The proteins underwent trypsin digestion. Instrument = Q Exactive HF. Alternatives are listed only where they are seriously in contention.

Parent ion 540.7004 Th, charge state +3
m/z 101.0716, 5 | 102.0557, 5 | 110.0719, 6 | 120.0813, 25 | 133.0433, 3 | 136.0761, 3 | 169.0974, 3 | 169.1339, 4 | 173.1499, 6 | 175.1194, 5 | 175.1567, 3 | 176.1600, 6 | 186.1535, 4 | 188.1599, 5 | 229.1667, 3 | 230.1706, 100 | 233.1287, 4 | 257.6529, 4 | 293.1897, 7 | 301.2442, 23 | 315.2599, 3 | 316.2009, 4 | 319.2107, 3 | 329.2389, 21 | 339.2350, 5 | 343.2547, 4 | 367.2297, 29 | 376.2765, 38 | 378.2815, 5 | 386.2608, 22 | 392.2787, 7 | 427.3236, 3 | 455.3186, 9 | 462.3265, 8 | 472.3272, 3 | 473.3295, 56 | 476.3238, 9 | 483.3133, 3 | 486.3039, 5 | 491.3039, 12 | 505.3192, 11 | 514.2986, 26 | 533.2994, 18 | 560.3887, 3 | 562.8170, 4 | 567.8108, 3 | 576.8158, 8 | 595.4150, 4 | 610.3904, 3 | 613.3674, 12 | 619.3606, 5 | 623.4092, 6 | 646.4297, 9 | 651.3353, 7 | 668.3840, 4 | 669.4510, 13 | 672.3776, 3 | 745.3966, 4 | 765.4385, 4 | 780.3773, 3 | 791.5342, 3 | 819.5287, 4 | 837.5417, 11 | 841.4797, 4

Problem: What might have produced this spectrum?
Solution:
  (tmt)-VPK(tmt)PAPVPK(tmt), very strong, 99%

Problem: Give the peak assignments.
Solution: 376.2765 = y1, 473.3295 = y2, 669.4510 = y4, 837.5417 = y6, 646.4297 = y8++, 329.2389 = b1, 392.2787 = b3++, 476.3238 = b5++, 455.3186 = y2-H2O, 301.2442 = a1, 623.4092 = internal PK(tmt)PA, 819.5287 = internal PK(tmt)PAPV, 230.1706 = intact tag